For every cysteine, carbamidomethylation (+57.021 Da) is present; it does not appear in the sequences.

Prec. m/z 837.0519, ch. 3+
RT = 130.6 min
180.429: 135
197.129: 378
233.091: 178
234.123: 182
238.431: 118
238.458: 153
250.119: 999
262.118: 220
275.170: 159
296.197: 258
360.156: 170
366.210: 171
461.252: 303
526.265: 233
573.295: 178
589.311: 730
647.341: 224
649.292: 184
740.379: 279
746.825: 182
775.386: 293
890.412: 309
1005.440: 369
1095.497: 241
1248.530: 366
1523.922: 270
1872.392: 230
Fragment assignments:
* 275.170 = y2
* 461.252 = y3
* 589.311 = y5
* 775.386 = y6
* 890.412 = y7
* 1005.440 = y8
* 1248.530 = y10
* 746.825 = y12++
* 250.119 = a2
* 197.129 = int PV
* 296.197 = int PVV
* 360.156 = int DPF
Best match: NYPVVSIEDPFDQDDWGAWQK (confidence 0.90)
PTMs: none; Monoisotopic mass: 2508.1234 Da; Error: +4.2 ppm; Explained intensity: 60%; Backbone bonds with an ion: 8 of 20; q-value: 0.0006; Precursor neutral mass: 2508.134 Da; Stretches of unproven order: N1-D9, P10-F11, D12-Q13, G17-A18, Q20-K21

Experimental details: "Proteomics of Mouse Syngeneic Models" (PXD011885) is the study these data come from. Material from Mus musculus was analysed. Experimental condition: strain: LLCsr; tumor type: lung cancer; extract: membrane-enriched fraction. Peptides were generated by digestion with trypsin. Tandem mass spectra were obtained on Q Exactive by means of HCD fragmentation.